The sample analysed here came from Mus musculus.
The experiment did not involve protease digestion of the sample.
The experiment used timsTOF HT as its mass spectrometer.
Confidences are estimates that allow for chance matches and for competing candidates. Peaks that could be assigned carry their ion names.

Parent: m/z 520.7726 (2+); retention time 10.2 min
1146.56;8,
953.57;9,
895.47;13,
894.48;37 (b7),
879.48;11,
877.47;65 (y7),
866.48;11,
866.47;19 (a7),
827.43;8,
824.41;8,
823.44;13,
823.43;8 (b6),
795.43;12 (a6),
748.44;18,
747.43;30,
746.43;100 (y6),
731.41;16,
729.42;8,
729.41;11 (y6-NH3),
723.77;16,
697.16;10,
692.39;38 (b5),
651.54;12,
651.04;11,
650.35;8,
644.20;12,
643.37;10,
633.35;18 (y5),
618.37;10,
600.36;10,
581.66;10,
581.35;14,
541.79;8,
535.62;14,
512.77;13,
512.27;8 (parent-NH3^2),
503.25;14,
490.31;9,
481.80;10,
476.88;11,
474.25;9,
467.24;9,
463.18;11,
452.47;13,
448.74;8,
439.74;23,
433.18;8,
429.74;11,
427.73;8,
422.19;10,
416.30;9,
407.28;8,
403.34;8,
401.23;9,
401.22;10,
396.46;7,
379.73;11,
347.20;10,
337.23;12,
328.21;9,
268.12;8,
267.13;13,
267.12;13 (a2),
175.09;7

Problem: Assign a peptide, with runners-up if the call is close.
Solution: YMIRKMAQ, very strong

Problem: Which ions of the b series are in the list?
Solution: b5, b6 and b7.

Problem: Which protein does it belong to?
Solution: Cytoplasmic aconitate hydratase (Aco1, P28271), residues 882 to 889.

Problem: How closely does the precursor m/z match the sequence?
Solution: The calculated m/z comes out at 520.7726, for an error of 0.0 ppm.

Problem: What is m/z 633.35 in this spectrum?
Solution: m/z 633.35 = y5; the last 5 residues (RKMAQ), charge 1+.